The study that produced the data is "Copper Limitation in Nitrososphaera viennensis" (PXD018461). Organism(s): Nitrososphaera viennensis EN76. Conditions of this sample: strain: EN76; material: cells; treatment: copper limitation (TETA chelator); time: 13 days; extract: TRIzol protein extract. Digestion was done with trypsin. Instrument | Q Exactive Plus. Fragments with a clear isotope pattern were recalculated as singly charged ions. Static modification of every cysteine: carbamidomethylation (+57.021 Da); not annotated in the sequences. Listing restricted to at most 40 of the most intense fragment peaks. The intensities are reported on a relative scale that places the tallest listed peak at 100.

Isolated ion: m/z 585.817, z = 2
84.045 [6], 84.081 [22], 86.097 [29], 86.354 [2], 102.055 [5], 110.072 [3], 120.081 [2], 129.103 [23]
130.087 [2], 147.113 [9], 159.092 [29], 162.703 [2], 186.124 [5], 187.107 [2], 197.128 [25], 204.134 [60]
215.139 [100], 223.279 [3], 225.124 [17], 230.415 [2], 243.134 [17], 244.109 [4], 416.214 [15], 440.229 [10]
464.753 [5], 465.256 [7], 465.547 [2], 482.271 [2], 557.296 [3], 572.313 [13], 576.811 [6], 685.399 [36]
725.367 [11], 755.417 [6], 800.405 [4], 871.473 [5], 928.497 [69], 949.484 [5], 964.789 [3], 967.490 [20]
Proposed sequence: ELGWLRPDGK
Conf.: very strong, 99%
Other possibilities: none found
Modifications: none
Calculated monoisotopic mass: 1169.6193 Da
Matched intensity: 87%
Bonds covered: 7 of 9
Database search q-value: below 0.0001
Protein match: Methionine adenosyltransferase (metK, A0A060HM19)
Observed mass: 1169.619 Da
Residues the ladder does not order: E1-L2, P7-D8
Interpreted peaks: 84.045 -> imm E-18; 84.081 -> imm K-17; 86.097 -> imm L/I; 102.055 -> a1; 129.103 -> y1-18; 130.087 -> y1-17; 147.113 -> y1; 159.092 -> imm W; 186.124 -> y2-18; 187.107 -> y2-17; 204.134 -> y2; 215.139 -> a2; 225.124 -> b2-18; 243.134 -> b2; 244.109 -> internal-GW; 416.214 -> y4; 464.753 -> y8^2; 482.271 -> internal-LRPD; 572.313 -> y5; 576.811 -> parent-18^2; 685.399 -> y6; 755.417 -> b6; 871.473 -> y7; 928.497 -> y8; 949.484 -> b8-18; 967.490 -> b8